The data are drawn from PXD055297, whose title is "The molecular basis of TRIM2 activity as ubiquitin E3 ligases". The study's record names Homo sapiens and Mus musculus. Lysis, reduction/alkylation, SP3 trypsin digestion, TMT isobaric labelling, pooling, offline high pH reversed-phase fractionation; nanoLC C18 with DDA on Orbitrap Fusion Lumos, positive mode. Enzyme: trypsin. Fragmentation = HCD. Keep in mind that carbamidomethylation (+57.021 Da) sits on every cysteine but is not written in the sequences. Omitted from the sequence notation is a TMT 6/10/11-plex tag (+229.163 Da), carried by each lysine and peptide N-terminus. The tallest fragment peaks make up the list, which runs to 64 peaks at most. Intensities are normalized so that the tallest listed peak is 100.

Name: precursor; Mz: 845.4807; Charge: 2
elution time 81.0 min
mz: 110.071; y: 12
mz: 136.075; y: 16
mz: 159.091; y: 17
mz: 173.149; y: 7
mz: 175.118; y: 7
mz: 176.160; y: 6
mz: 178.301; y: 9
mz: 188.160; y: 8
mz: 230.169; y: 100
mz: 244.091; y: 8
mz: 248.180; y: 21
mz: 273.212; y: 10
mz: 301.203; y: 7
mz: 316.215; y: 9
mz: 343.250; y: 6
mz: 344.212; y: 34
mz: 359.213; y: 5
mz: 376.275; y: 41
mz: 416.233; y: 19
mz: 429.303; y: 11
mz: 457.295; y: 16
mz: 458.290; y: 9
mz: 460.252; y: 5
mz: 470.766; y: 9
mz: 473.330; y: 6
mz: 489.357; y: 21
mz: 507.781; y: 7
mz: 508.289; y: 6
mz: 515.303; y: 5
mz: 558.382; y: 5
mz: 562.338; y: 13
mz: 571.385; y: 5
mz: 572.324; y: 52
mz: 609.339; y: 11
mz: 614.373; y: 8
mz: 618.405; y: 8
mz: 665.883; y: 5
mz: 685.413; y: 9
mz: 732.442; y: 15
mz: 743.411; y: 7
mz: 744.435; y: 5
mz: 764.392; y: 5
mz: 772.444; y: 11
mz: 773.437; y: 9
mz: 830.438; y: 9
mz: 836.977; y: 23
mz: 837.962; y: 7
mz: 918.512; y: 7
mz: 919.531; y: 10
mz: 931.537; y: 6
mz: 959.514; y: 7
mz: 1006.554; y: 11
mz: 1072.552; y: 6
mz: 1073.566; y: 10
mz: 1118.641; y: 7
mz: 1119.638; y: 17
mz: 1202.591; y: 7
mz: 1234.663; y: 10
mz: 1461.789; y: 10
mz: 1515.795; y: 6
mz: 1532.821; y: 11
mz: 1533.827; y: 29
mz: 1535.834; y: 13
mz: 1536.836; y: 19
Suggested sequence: NLDLSWNELK
How sure: 0.99
Alternatives: none
Modifications: only the fixed ones | Chemical formula: C71[13C]8H126N16[15N]2O22 | Monoisotopic mass: 1688.9503 Da | Mass error: -2.1 ppm | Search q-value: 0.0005 | Protein: Nuclear pore complex protein Nup160 (Nup160, Q9Z0W3) | Organism: Mus musculus | Order not shown by the fragments: none
Annotated peaks: y1 at 376.275, y2 at 489.357, y3 at 618.405, y4 at 732.442, y5 at 918.512, y7 at 1118.641, b1 at 344.212, b2 at 457.295, b3 at 572.324, b4 at 685.413, b5 at 772.444, b7 at 1072.552, a1 at 316.215, a2 at 429.303, precursor-NH3++ at 836.977, Imm-W at 159.091, intact tag at 230.169